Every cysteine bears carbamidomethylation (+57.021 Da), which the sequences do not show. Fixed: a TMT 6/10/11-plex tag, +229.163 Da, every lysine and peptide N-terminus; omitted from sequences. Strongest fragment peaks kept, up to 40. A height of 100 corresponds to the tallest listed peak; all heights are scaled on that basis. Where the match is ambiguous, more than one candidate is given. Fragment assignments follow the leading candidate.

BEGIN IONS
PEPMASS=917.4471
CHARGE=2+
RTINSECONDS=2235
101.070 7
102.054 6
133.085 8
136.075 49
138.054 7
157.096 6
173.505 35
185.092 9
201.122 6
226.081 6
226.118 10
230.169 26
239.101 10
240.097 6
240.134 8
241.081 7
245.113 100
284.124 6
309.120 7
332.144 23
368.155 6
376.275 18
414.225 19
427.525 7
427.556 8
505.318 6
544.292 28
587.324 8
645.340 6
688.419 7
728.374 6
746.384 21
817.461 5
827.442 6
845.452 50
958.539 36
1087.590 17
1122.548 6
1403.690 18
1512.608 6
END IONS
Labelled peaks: [(245.113, "y2"), (332.144, "y3"), (544.292, "b4"), (645.340, "b5"), (746.384, "b6"), (845.452, "b7"), (958.539, "b8"), (1087.590, "b9"), (1403.690, "b12"), (728.374, "b6-H2O"), (827.442, "b7-H2O"), (817.461, "a7"), (157.096, "internal SP-CO"), (185.092, "internal SP"), (201.122, "internal TV"), (102.054, "imm E"), (230.169, "cleaved tag")]
Sequence: AAGDTTVIENSDVSPE (0.99)
Formula: C73[13C]4H125N18[15N]O32; Mass error: -2.5 ppm; Intensity explained: 59%; Bonds covered: 9 of 15; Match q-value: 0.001

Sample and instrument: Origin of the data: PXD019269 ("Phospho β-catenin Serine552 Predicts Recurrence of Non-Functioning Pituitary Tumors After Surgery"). Sampled organism(s): Homo sapiens. Experimental condition: material: pituitary tumour tissue; clinical group: non-functioning pituitary tumour; extract: TiO2 phosphopeptide enrichment; tmt channels: non-invasive/non-recurrent (126), invasive (127, 129), recurrent (130); fraction: bRPLC fraction 2. Enzymatic digestion was performed using trypsin. Which instrument and fragmentation? LTQ Orbitrap and HCD.